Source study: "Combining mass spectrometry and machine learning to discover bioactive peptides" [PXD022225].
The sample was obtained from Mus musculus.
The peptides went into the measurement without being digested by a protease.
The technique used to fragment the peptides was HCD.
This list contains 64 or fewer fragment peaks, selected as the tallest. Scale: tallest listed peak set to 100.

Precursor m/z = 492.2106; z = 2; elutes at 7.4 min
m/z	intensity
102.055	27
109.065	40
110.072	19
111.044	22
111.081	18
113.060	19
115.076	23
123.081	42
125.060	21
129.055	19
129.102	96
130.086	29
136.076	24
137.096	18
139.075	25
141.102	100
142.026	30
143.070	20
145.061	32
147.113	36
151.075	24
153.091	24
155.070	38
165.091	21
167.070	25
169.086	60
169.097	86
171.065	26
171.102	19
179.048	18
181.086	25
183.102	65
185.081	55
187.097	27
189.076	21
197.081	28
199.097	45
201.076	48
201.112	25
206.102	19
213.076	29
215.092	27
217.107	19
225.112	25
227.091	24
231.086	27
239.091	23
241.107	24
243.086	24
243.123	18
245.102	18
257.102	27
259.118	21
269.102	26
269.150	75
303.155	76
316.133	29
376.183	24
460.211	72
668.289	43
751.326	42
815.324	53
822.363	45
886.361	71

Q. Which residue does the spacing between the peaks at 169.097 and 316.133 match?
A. The interval measures 147.036 and matches methionine (M) with oxidation, residue mass 147.035.

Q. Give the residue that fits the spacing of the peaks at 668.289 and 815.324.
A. gap=147.035; residue=methionine (M) with oxidation; residue mass=147.035

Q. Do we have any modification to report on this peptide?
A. Yes, the peptide bears oxidation on M3.

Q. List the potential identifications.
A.
  PAM[+15.9949]YENDK: very high

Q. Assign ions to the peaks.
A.
147.113,y1
376.183,y3
668.289,y5
815.324,y6
886.361,y7
169.097,b2
316.133,b3
129.102,y1-H2O
130.086,y1-NH3
751.326,y6-CH4SO
822.363,y7-CH4SO
141.102,a2
460.211,prec-CH4SO++
102.055,imm(E)
136.076,imm(Y)